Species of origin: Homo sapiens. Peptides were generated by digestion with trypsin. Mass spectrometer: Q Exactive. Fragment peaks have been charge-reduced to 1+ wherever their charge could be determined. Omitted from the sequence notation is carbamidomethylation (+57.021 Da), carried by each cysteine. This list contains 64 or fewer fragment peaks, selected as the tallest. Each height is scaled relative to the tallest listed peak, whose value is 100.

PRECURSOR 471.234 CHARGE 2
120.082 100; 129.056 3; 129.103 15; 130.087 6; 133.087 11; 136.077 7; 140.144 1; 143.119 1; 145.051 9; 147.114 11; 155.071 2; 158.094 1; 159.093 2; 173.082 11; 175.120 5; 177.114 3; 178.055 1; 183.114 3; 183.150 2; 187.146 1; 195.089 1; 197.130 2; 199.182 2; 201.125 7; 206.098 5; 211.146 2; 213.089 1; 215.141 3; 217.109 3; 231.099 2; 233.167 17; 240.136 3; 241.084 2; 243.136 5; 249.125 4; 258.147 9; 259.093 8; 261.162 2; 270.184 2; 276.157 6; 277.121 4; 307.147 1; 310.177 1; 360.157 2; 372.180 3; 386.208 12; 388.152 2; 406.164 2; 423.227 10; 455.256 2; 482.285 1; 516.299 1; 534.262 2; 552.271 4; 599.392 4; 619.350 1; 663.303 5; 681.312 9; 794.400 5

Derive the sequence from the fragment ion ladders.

Precursor m/z = 471.234, charge = 2+, neutral mass = 940.453 Da.

y series, C-terminal end first, starting from the mass of water plus a proton (19.018):
y1 147.114: +128.096 = K
y2 276.157: +129.043 = E
y3 423.227: +147.070 = F
y4 552.271: +129.044 = E
y5 681.312: +129.041 = E
y6 794.400: +113.088 = L/I
From the final y ion to the full peptide (MH+): 147.06 = F

The spectrum matches FLEEFEK, whose calculated mass is 940.454 Da. These steps cannot tell L from I.

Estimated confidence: 0.99
Peak assignments:
147.114  y1
276.157  y2
423.227  y3
552.271  y4
681.312  y5
794.400  y6
261.162  b2
129.103  y1-18
130.087  y1-17
258.147  y2-18
534.262  y4-18
663.303  y5-18
233.167  a2
215.141  int. LE-28
231.099  int. EE-28
241.084  int. EE-18
243.136  int. LE
249.125  int. EF-28
259.093  int. EE
277.121  int. EF
372.180  int. LEE
388.152  int. EEF-18
406.164  int. EEF
120.082  F immonium